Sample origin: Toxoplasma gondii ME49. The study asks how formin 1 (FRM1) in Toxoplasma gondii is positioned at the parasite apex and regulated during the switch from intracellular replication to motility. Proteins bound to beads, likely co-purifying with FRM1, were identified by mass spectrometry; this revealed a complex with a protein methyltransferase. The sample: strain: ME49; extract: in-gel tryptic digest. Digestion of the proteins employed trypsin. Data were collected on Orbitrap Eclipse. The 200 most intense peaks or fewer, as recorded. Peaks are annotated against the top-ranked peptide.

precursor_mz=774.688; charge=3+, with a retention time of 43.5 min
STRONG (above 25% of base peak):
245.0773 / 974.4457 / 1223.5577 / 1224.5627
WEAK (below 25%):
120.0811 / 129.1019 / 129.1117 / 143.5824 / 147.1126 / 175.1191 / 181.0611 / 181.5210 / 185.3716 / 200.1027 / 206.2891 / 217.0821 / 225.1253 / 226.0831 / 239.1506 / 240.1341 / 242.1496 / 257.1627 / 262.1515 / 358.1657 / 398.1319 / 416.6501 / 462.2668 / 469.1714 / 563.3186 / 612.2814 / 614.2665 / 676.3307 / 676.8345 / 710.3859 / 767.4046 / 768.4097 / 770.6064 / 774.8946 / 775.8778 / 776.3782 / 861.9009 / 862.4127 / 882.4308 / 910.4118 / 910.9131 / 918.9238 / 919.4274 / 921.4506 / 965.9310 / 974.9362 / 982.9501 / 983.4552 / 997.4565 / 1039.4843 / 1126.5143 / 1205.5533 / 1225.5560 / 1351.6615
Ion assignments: 175.1191 (y1 +R) | 262.1515 (y2 +S) | 462.2668 (y4 +TV) | 563.3186 (y5 +T) | 710.3859 (y6 +F) | 767.4046 (y7 +G) | 882.4308 (y8 +D) | 997.4565 (y9 +D) | 1126.5143 (y10 +E) | 1223.5577 (y11 +P) | 612.2814 (y11++) | 1351.6615 (y12 +K) | 676.3307 (y12++) | 861.9009 (y16++) | 918.9238 (y17++ +N) | 982.9501 (y18++ +Q) | 1039.4843 (y19++ +I) | 245.0773 (b2 +DE) | 358.1657 (b3 +I) | 1205.5533 (y11-H2O) | 910.4118 (y17-NH3++) | 974.4457 (y18-NH3++) | 217.0821 (a2) | 200.1027 (int. AQ) | 242.1496 (int. IQ) | 257.1627 (int. QK) | 120.0811 (imm. F) | 676.8345 (y12++ isotope) | 768.4097 (y7 isotope) | 910.9131 (y17-NH3++ isotope) | 919.4274 (y17++ isotope) | 983.4552 (y18++ isotope) | 1224.5627 (y11 isotope) | 1225.5560 (y11 2nd isotope)
Best candidate: DEIQNGDAQKPEDDGFTTVSR [99%]
Modifications: none; Monoisotopic mass: 2321.0408 Da; Backbone bonds with an ion: 15 of 20; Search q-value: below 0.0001